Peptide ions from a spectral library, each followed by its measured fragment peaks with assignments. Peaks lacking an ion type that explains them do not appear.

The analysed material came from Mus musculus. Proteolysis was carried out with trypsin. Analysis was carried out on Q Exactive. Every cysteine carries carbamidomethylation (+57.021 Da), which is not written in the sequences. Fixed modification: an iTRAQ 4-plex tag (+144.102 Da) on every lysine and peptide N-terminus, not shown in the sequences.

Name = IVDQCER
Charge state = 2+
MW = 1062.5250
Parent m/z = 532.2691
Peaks
145.109|100 = whole tag
158.093|11 = y1-NH3
175.119|62 = y1
230.199|15 = a1
258.194|23 = b1
447.166|9 = y3-NH3
472.290|14 = b3
574.241|6 = y4-H2O
575.225|6 = y4-NH3
592.252|40 = y4
707.279|12 = y5
806.347|27 = y6
//
Match probability: 0.99

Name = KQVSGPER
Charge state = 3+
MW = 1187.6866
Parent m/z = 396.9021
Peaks
101.071|14 = immonium Q
145.109|67 = whole tag
158.092|23 = y1-NH3
175.119|96 = y1
209.157|39 = b1++
273.186|65 = b2++
366.236|16 = b4++
384.188|24 = y3-NH3
385.741|14 = b5-H2O++
394.747|35 = b5++
401.214|14 = y3
441.209|16 = y4-NH3
458.236|36 = y4
545.268|100 = y5
644.336|24 = y6
755.370|14 = y7-NH3
772.395|22 = y7
//
Match probability: 0.99